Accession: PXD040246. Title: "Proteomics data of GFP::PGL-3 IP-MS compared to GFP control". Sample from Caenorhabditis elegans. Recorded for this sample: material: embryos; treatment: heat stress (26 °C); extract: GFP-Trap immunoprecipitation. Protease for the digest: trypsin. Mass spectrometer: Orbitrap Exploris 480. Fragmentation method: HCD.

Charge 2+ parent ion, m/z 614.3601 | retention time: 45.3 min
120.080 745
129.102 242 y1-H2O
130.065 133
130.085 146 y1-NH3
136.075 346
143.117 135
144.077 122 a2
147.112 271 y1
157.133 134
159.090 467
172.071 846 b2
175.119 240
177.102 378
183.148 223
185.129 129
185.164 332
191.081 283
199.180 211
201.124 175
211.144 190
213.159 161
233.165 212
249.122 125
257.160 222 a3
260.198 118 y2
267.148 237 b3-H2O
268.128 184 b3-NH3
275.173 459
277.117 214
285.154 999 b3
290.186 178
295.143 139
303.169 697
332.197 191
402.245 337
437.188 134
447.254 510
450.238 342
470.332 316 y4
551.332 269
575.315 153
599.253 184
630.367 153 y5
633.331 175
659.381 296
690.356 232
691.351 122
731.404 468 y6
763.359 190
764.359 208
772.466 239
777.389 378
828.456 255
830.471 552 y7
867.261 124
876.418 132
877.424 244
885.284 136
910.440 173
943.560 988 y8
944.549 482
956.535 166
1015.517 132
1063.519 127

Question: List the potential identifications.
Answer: NGILVTC(cam)PILK
P(correct): 0.99